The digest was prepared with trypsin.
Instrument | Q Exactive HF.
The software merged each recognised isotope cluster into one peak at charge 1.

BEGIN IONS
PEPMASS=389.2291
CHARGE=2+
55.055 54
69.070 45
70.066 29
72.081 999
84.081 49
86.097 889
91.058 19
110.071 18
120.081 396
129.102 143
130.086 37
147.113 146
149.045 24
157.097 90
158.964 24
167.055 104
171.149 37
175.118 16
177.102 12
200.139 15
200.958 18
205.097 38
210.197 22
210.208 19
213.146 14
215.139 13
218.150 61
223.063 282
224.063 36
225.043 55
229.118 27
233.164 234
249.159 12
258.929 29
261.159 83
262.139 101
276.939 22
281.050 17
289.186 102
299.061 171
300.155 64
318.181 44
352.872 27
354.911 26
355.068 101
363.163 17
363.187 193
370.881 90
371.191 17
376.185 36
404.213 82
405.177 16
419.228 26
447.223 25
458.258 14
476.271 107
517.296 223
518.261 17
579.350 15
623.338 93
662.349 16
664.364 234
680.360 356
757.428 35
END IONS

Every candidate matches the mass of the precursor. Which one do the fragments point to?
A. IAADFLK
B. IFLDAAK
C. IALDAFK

Chosen: B (IFLDAAK).

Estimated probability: 0.99
Peak assignments: {"Imm-K-NH3": 84.081, "Imm-L/I": 86.097, "Imm-F": 120.081, "y1-H2O": 129.102, "y1-NH3": 130.086, "y1": 147.113, "y2-H2O": 200.139, "y2": 218.150, "a2": 233.164, "b2": 261.159, "y3": 289.186, "int(LDA)": 300.155, "int(LDAA)": 371.191, "int(FLD)": 376.185, "y4": 404.213, "int(FLDA)": 447.223, "y5": 517.296, "y6": 664.364}